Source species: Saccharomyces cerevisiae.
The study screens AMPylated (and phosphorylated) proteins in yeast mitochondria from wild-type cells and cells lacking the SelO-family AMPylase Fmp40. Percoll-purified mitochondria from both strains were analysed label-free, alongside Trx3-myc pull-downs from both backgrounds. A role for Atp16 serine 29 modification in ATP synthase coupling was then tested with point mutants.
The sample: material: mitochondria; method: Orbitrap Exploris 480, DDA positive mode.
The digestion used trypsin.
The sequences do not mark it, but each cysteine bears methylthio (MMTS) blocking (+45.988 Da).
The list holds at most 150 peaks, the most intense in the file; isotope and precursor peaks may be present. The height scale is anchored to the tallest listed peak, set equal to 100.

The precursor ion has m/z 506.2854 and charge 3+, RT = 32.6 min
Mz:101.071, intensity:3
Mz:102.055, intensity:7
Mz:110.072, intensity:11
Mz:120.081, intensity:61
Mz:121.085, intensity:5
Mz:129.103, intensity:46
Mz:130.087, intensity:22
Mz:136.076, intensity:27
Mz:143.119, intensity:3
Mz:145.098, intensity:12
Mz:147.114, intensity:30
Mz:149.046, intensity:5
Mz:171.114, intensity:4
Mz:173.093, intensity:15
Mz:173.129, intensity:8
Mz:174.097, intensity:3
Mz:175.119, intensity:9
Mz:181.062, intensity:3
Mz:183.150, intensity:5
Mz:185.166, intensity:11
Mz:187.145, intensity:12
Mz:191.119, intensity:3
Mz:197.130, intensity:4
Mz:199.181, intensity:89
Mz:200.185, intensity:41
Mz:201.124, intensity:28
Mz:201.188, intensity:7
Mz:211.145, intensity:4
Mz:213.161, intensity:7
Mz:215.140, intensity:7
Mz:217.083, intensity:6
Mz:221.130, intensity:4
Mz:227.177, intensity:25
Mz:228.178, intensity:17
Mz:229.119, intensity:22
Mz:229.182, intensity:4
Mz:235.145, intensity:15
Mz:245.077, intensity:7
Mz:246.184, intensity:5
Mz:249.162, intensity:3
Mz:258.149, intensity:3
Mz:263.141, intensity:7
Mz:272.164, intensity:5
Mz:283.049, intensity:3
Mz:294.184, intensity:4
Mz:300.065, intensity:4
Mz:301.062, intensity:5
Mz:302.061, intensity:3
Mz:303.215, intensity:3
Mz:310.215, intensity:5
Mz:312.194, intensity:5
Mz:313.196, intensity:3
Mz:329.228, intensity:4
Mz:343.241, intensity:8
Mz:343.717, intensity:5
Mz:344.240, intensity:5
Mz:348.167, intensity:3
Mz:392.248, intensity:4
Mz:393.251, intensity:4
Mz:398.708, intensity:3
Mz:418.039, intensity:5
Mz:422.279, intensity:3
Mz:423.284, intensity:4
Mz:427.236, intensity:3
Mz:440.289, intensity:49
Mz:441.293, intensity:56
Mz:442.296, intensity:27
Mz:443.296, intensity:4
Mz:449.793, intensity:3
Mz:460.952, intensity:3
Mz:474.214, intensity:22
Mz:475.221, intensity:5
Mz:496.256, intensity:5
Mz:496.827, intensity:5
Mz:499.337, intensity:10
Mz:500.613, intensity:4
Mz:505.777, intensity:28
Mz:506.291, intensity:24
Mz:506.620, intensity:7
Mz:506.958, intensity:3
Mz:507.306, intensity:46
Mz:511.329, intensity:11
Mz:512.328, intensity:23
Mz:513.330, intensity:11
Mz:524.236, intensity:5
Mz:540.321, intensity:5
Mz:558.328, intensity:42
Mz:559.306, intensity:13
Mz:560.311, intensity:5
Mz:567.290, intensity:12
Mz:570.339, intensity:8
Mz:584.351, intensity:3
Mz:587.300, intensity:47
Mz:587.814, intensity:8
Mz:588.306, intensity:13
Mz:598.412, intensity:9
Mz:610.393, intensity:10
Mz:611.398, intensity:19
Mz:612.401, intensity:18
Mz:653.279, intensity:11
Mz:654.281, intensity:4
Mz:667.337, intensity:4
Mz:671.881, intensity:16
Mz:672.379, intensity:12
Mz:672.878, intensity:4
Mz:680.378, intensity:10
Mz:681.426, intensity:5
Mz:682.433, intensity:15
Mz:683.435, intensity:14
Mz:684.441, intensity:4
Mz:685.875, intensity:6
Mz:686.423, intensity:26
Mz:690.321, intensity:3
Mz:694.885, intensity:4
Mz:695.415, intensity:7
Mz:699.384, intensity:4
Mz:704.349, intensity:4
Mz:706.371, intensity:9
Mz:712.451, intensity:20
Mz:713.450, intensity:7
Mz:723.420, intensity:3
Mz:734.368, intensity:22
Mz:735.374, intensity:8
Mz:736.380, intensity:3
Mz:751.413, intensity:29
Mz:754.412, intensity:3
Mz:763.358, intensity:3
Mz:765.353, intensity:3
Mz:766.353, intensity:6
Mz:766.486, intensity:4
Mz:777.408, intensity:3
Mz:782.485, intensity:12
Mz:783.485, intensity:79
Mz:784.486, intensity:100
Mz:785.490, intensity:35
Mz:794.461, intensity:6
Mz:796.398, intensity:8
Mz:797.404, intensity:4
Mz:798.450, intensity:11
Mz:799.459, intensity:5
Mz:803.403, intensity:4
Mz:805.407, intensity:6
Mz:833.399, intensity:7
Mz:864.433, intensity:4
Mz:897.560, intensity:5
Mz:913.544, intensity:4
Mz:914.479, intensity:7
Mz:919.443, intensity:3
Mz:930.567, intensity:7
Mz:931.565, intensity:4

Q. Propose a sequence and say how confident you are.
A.
1. REMGLFANVRPVK [99%]

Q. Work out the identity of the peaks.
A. 147.11: y1, 246.18: y2, 499.34: y4, 598.41: y5, 712.45: y6, 783.49: y7, 392.25: y7^2, 474.21: b4, 587.30: b5, 734.37: b6, 805.41: b7, 919.44: b8, 587.81: b10^2, 685.88: b12^2, 129.10: y1-H2O, 130.09: y1-NH3, 559.31: a5, 706.37: a6, 777.41: a7, 500.61: prec-NH3^3, 506.29: prec^3, 102.06: imm. E, 120.08: imm. F, 121.09: imm. F iso1, 475.22: b4 iso1, 560.31: a5 iso1, 588.31: b5 iso1, 713.45: y6 iso1, 735.37: b6 iso1, 736.38: b6 iso2
Apparently also in the isolation window: VYALAYASR [z=2] - 175.12: y1, 263.14: b2, 496.26: y4, 567.29: y5, 680.38: y6, 751.41: y7, 914.48: y8